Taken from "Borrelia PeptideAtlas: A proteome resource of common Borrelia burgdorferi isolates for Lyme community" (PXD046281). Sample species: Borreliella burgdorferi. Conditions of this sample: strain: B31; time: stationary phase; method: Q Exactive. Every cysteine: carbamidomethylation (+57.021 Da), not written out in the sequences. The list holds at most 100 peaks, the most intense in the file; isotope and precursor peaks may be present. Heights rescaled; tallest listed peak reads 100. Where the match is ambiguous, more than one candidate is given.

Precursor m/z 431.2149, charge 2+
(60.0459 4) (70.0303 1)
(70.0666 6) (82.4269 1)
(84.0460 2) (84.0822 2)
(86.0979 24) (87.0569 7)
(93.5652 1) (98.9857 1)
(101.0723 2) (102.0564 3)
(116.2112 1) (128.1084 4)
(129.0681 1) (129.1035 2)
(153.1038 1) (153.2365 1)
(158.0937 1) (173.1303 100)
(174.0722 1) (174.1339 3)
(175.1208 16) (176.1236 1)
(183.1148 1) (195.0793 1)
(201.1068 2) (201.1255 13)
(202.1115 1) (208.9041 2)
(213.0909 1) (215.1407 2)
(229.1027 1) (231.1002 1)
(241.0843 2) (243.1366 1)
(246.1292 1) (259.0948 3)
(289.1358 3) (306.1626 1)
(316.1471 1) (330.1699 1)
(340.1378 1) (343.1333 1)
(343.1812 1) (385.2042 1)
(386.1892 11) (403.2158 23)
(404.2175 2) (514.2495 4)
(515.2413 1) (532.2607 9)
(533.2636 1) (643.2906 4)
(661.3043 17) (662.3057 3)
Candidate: no peptide assigned
Observed mass: 860.415 Da